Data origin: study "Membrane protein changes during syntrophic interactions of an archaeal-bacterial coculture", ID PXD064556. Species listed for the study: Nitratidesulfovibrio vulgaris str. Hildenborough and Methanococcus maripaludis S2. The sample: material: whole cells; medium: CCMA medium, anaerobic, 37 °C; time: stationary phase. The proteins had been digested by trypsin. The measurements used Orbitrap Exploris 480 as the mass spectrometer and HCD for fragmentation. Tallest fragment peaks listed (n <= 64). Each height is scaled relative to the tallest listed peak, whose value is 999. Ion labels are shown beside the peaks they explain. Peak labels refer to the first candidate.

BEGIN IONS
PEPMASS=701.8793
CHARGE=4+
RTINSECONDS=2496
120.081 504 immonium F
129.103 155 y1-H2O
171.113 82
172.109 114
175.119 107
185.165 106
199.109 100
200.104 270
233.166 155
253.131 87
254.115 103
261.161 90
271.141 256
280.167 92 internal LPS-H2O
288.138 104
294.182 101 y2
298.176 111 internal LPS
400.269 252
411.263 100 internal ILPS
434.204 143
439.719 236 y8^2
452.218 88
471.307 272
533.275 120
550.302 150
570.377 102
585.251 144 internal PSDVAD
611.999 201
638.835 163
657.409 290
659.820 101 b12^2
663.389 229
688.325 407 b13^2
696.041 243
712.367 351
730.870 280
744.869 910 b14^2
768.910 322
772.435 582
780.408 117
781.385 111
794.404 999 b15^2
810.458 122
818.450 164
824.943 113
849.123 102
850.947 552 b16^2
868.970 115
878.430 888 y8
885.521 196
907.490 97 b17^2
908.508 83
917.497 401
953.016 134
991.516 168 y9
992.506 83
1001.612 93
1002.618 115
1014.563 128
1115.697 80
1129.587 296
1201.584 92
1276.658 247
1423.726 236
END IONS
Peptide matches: {"FVSDRHFGIGSDGLVLILPSDVADFK": "90%"}
Elemental formula: C129H198N32O38; Calculated monoisotopic mass: 2803.4545 Da; Cleavages seen: 8 of 25; Protein: Diaminopimelate epimerase (dapF, Q6LYS1); Residues: 32-57; Organism: Methanococcus maripaludis; Observed mass: 2803.488 Da; Order taken from the database: F1-D12, P19-D24, F25-K26
Probably co-isolated: QAAPTVIFFDEIDSVAPKR [z=3] - 175.119 is y1, 200.104 is b2, 271.141 is b3, 400.269 is y3, 471.307 is y4, 570.377 is y5, 657.409 is y6, 772.435 is y7, 885.521 is y8, 1014.563 is y9, 1129.587 is y10, 1276.658 is y11, 1423.726 is y12